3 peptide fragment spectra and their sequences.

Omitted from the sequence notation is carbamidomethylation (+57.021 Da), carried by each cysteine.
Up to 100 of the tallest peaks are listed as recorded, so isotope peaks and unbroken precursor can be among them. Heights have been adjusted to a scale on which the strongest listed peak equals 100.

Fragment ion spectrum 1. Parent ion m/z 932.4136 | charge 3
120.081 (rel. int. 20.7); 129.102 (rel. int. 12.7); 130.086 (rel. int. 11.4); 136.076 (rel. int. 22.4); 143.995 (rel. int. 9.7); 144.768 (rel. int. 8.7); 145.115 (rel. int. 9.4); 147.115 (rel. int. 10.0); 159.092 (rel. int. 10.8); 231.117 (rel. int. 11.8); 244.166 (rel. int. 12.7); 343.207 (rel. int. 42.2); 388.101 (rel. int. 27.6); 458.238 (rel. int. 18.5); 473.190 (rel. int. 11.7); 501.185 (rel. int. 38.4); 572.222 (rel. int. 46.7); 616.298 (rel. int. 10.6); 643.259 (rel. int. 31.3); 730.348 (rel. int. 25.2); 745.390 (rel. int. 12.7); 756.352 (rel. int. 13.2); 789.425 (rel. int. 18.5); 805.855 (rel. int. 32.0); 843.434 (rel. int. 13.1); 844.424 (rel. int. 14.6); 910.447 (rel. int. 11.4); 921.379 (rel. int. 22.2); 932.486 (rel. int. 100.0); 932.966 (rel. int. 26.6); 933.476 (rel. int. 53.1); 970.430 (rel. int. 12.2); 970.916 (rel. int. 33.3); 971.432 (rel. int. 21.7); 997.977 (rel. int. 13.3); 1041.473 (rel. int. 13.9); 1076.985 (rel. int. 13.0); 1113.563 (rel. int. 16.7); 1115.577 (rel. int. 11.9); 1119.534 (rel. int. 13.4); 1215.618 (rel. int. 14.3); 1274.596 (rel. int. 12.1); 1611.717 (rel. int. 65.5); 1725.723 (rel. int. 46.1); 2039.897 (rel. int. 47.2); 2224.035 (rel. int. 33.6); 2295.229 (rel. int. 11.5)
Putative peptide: (ac)-DDDIAALVVDNGSGM(ox)CKAGFAGDDAPR 90%
Modified residues: acetylation on the N-terminus and oxidation on M15
Precursor error: +0.6 ppm
Share of listed intensity explained: 37%
Bond coverage: 9 of 26
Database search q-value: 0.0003
Precursor neutral mass: 2794.219 Da
Residues the ladder does not order: D1-D3, D10-D23, A25-R27
Marked peaks:
343.207 y3
458.238 y4
921.379 y18++
970.916 y19++
2039.897 y20
1076.985 y21++
2224.035 y22
388.101 b3
501.185 b4
572.222 b5
643.259 b6
756.352 b7
473.190 a4
120.081 F immonium

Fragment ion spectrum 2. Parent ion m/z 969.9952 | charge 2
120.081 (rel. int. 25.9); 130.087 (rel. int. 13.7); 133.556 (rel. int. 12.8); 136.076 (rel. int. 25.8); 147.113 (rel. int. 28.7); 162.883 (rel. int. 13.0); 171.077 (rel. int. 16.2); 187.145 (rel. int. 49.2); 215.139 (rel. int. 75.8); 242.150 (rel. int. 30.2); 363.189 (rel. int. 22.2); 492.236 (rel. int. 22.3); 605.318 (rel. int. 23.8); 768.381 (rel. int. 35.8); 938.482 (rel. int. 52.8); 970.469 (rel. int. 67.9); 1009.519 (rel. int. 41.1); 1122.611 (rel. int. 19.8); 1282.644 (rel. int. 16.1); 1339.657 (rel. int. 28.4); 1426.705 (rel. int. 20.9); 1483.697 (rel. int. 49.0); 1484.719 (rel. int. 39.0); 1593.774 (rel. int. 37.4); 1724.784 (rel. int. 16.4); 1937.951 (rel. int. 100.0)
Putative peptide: TLLQGSGCLAGIYLEDTK 99%
Modified residues: only the fixed ones
Precursor error: -0.5 ppm
Share of listed intensity explained: 67%
Bond coverage: 13 of 17
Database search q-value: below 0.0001
Precursor neutral mass: 1937.976 Da
Residues the ladder does not order: T1-L2, L3-Q4, G11-I12, D16-T17
Marked peaks:
147.113 y1
363.189 y3
492.236 y4
605.318 y5
768.381 y6
938.482 y8
1009.519 y9
1122.611 y10
1282.644 y11
1339.657 y12
1426.705 y13
1483.697 y14
215.139 b2
130.087 y1-NH3
1593.774 y15-H2O
187.145 a2
242.150 LQ internal
136.076 Y immonium

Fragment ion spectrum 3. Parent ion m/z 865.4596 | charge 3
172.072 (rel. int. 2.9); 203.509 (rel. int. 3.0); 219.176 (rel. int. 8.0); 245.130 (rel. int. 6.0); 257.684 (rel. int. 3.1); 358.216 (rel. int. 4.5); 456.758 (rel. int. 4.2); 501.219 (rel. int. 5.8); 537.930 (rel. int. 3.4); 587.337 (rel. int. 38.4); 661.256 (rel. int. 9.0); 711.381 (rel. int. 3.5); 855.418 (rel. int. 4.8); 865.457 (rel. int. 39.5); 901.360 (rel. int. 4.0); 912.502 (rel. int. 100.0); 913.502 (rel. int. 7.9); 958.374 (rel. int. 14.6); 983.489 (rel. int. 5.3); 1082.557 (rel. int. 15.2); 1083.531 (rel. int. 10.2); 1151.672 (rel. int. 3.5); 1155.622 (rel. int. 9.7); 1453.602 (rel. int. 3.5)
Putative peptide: GGGEELAQLAGVPFLGSVPLDPALMR 90%
Modified residues: none
Precursor error: -0.2 ppm
Share of listed intensity explained: 64%
Bond coverage: 7 of 25
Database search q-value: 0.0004
Precursor neutral mass: 2593.357 Da
Residues the ladder does not order: E4-L9, A10-G11, P13-L15, G16-V18, P19-D21, P22-R26
Marked peaks:
587.337 y5
912.502 y8
456.758 y8++
1155.622 y11
172.072 b3
855.418 b9
983.489 b11
1082.557 b12
245.130 PF internal
358.216 PFL internal
913.502 y8 iso1

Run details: The sample under study is from Homo sapiens. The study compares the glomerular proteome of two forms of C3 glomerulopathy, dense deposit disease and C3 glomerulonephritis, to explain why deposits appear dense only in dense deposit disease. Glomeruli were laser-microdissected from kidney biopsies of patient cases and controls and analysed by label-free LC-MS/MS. Protease for the digest: trypsin.